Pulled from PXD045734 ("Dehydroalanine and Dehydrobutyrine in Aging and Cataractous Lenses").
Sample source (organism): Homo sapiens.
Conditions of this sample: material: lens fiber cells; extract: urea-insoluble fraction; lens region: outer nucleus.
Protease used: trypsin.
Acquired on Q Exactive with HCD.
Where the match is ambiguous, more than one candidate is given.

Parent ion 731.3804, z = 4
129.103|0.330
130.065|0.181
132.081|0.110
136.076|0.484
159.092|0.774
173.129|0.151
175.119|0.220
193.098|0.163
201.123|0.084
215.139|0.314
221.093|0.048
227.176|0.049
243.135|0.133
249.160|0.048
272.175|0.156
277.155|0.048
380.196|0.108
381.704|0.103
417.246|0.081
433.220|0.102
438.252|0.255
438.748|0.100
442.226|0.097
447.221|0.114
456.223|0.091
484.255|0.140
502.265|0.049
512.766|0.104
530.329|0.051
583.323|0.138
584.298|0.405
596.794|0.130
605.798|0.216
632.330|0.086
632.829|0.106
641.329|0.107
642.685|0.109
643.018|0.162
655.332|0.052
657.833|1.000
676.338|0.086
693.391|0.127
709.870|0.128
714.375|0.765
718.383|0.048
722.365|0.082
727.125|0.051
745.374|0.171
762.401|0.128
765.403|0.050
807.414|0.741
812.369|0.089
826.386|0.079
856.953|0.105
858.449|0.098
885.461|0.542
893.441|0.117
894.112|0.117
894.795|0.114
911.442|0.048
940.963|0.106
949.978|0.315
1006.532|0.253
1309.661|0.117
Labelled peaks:
136.076: immonium Y
159.092: immonium W
175.119: y1
215.139: a2
243.135: b2
380.196: b3
381.704: y6 2+
447.221: b7-H2O 2+
456.223: b7 2+
512.766: b8 2+
584.298: y9 2+
596.794: b10-H2O 2+
605.798: b10 2+
655.332: b11 2+
657.833: y10 2+
714.375: y11 2+
745.374: y6-NH3
762.401: y6
807.414: y12 2+
812.369: b6
856.953: y13 2+
885.461: y14 2+
894.112: y21 3+
911.442: b7
949.978: y15 2+
1006.532: y16 2+
1309.661: b11
Interpretation: EIHSC(cam)K(cam)VLEGVWIFYELPNYRGR
Posterior probability: 50%
Alternatives: (cam)-EIHSC(cam)KVLEGVWIFYELPNYRGR, probability 10%; EIH(cam)SC(cam)KVLEGVWIFYELPNYRGR, probability 10%